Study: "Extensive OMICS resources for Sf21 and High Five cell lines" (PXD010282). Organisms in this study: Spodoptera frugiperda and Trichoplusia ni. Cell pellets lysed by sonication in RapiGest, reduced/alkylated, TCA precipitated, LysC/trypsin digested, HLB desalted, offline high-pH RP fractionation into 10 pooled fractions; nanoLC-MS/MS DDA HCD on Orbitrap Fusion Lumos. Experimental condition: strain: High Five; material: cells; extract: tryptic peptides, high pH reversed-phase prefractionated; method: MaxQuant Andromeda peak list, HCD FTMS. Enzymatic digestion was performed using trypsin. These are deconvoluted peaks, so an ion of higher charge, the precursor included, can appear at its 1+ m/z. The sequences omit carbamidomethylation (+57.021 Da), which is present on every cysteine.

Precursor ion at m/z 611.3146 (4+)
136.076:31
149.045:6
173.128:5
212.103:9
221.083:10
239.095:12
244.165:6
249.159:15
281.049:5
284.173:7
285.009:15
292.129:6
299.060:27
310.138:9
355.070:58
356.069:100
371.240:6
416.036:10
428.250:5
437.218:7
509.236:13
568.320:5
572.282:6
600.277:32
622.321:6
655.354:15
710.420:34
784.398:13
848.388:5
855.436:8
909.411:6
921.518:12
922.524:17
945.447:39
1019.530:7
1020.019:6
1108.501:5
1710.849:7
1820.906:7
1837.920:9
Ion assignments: 136.076 immonium Y; 655.354 y6; 249.159 a2; 784.398 y7; 1837.920 y17; 855.436 y8; 284.173 y2; 1019.530 y19^2; 1820.906 y17-17; 568.320 y5
Suggested sequence: IYQSIQDGRLDLNAAESGVQHK [90%]
Mods: none
Chemical formula: C104H168N32O36
Calculated mass: 2441.2299 Da
Precursor mass error: -0.2 ppm
Matched intensity: 19%
Bond coverage: 7 of 21
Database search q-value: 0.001
Measured neutral mass: 2441.229 Da
Order not shown by the fragments: I1-Q3, S4-I5, Q6-A14, G18-Q20, H21-K22